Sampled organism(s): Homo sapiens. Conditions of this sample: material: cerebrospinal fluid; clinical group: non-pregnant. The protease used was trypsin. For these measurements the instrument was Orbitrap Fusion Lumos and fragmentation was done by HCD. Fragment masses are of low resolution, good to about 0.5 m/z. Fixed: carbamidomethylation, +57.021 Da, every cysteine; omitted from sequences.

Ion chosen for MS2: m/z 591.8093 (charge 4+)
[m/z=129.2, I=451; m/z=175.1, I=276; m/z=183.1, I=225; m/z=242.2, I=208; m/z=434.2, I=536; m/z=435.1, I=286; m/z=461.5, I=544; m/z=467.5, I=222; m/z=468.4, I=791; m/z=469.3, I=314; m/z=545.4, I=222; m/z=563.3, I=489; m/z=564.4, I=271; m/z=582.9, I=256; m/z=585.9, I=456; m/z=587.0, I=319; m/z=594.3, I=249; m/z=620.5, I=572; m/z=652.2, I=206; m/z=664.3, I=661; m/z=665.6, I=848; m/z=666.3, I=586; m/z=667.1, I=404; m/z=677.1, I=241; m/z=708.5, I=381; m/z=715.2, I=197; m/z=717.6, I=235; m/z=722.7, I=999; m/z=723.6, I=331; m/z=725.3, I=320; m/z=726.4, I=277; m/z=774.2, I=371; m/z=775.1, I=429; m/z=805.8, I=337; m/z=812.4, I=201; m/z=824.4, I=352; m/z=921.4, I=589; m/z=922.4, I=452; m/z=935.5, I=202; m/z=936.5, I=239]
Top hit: LKYGQTIRPICLPCTEGTTR (confidence 90%)
Modifications: only the fixed ones
Formula: C101H170N30O31S2
Theoretical neutral mass: 2363.2090 Da
Explained intensity: 39%
Bonds covered: 9 of 19
Ion assignments: 175.1 [y1], 242.2 [b2], 434.2 [y4], 461.5 [y8(2+)], 563.3 [y5], 585.9 [b10(2+)], 664.3 [y6], 666.3 [b11(2+)], 708.5 [y18(3+)], 722.7 [b12(2+)], 824.4 [y7], 921.4 [y8]